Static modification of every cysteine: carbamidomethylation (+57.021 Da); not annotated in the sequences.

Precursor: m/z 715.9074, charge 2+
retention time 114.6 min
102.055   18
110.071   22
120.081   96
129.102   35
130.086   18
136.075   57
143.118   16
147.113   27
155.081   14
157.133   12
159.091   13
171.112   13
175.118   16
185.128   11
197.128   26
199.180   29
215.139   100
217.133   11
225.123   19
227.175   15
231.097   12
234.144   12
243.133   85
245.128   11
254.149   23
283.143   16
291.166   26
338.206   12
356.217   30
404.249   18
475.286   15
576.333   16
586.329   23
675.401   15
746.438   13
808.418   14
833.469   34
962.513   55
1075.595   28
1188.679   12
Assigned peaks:
ion	m/z
a2+	215.139
b2+	243.133
y10+	962.513
y1-H2O+	129.102
y9+	833.469
b3+	356.217
LL-CO internal	199.180
y11+	1075.595
y1+	147.113
y3+	291.166
y12-NH3++	586.329
b2-H2O+	225.123
y4+	404.249
a1+	102.055
y1-NH3+	130.086
y6+	576.333
AV-CO internal	143.118
y5+	475.286
LL internal	227.175
y7+	675.401
AV internal	171.112
y8+	746.438
y7++	338.206
AL-CO internal	157.133
y2+	234.144
y12+	1188.679
AL internal	185.128
Shortlist:
1. ELLIESAVTALGSK - confident
Modifications: none
Monoisotopic mass: 1429.8028 Da
Precursor error: -1.8 ppm
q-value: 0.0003
Organism: Brugia malayi
Observed mass: 1429.800 Da
Order taken from the database: E1-L2

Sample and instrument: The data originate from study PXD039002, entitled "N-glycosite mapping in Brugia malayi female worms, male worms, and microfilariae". The analysed material came from Brugia malayi. Recorded for this sample: material: microfilariae; time: microfilariae; treatment: PNGase F deglycosylation in 18O water; extract: total tryptic peptides (no enrichment). Protease for the digest: trypsin. The peptide ions were fragmented by HCD; the mass spectrometer was Q Exactive.